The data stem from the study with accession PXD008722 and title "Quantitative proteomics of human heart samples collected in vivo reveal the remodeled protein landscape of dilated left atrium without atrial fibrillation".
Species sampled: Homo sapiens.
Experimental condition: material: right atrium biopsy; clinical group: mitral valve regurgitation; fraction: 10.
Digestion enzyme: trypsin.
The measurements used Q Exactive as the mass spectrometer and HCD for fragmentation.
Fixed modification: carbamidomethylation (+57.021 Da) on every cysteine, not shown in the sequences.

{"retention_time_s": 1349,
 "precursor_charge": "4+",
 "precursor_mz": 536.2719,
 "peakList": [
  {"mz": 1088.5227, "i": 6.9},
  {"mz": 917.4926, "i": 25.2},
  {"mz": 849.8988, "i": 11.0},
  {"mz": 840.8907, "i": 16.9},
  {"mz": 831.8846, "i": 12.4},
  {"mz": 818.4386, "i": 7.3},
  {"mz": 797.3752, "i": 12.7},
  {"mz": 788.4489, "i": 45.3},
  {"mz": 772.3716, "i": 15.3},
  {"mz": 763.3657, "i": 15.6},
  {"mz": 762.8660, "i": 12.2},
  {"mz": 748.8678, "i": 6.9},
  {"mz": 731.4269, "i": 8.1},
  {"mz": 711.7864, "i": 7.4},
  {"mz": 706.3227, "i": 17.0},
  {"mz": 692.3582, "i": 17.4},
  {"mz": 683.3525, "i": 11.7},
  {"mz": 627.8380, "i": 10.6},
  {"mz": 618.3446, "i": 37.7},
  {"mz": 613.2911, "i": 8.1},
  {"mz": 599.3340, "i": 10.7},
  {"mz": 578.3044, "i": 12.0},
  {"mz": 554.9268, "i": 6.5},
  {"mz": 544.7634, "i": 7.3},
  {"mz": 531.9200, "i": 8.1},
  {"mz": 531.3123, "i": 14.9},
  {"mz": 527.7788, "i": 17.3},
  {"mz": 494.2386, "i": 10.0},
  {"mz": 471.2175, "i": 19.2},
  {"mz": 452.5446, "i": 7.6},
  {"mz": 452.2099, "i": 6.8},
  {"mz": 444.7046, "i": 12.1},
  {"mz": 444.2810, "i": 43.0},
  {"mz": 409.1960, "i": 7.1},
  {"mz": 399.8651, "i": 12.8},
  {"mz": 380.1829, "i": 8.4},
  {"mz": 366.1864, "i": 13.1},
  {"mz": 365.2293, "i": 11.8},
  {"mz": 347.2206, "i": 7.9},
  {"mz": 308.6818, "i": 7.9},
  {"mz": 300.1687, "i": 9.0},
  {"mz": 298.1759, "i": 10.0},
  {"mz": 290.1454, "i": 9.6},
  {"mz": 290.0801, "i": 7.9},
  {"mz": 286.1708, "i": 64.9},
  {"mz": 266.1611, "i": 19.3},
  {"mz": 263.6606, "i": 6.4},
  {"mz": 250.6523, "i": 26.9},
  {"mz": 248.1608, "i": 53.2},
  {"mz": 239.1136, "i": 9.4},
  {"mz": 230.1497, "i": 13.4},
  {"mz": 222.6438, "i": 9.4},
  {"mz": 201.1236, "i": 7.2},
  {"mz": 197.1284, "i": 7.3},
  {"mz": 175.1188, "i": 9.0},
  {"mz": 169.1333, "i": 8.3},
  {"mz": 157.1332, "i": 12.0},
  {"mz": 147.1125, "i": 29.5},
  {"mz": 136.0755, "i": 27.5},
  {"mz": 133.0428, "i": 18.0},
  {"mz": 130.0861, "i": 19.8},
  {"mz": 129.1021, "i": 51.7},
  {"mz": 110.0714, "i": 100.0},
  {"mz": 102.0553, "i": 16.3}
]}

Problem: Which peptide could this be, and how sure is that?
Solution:
  HKVYACEVTHQ[Deamidated]GLSSPVTK - near certain

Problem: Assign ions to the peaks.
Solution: 102.0553 (Imm-E), 110.0714 (Imm-H), 129.1021 (y1-H2O), 130.0861 (y1-NH3), 133.0428 (Imm-C(cam)), 136.0755 (Imm-Y), 147.1125 (y1), 169.1333 (internal PV-CO), 197.1284 (internal PV), 201.1236 (internal VT), 222.6438 (y4++), 230.1497 (y2-H2O), 239.1136 (internal TH), 248.1608 (y2), 266.1611 (b2), 290.0801 (internal CE), 298.1759 (internal PVT), 300.1687 (b5++), 347.2206 (b3-H2O), 365.2293 (b3), 380.1829 (b6++), 409.1960 (b10+++), 444.2810 (y4), 444.7046 (b7++), 452.2099 (b11+++), 452.5446 (b11+++ 13C), 471.2175 (b12+++), 494.2386 (b8++), 527.7788 (y10++), 531.3123 (y5), 544.7634 (b9++), 578.3044 (y11++), 599.3340 (b5), 613.2911 (b10++), 618.3446 (y6), 627.8380 (y12++), 683.3525 (y13-H2O++), 692.3582 (y13++), 706.3227 (b12++), 731.4269 (y7), 762.8660 (b13++), 763.3657 (y14-H2O++), 772.3716 (y14++), 788.4489 (y8), 797.3752 (b14-H2O++), 840.8907 (b15-H2O++), 849.8988 (b15++), 917.4926 (y9), 1088.5227 (b9)